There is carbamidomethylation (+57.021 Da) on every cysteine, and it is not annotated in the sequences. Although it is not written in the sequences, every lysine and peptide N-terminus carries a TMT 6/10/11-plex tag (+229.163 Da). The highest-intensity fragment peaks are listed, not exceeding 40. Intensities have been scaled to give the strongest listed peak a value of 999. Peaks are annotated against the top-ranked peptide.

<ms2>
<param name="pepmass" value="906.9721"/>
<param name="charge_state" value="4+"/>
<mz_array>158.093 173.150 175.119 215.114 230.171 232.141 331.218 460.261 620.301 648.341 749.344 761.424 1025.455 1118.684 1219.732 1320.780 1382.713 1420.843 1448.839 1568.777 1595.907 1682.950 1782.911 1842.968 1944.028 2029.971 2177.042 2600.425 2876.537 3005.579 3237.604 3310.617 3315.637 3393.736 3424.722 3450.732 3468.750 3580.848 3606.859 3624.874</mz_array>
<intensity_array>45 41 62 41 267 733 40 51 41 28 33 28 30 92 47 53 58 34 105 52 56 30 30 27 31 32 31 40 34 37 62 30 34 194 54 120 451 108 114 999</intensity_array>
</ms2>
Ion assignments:
175.12	y1 +R
232.14	y2 +G
620.30	y6
749.34	y7 +E
1025.46	y9 +FE
1382.71	y10 +K
1568.78	y12 +GE
1782.91	y14 +TL
2029.97	y16 +SC
2177.04	y17 +F
331.22	b1 +T
460.26	b2 +E
648.34	b4 +ST
761.42	b5 +L
1118.68	b6 +K
1219.73	b7 +T
1320.78	b8 +T
1448.84	b9 +Q
1595.91	b10 +F
1682.95	b11 +S
1842.97	b12 +C
1944.03	b13 +T
2600.43	b17
2876.54	b19 +FE
3005.58	b20 +E
3393.74	b24
3450.73	b25 +G
158.09	y1-NH3
215.11	y2-NH3
1420.84	a9
3624.87	prec
230.17	cleaved tag
Peptide matches:
- TESTLKTTQFSCTLGEKFEETTADGR (99%)
PTMs: only the fixed ones
Calculated mass: 3623.8597 Da
Bonds covered: 19 of 25
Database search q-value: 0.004
From protein: Fatty acid-binding protein 5 (FABP5, Q01469)
Organism: Homo sapiens

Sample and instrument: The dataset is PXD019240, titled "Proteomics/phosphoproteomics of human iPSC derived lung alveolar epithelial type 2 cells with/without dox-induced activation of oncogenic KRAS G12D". Sample organism: Homo sapiens. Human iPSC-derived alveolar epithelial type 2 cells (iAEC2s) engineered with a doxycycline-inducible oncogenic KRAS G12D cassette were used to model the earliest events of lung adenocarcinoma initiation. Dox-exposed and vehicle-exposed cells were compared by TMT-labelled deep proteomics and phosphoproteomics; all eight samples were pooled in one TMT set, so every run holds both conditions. Sample details: strain: iPSC line with NKX2-1 GFP and SFTPC tdTomato reporters; material: iPSC-derived alveolar epithelial type 2 cells; genotype: doxycycline-inducible KRAS G12D in AAVS1; extract: whole proteome; tmt mix: doxycycline vs vehicle. The digest was prepared with trypsin. MS instrument: Q Exactive HF-X. Processing: isotope clusters collapsed and converted to charge 1; other peaks left as measured.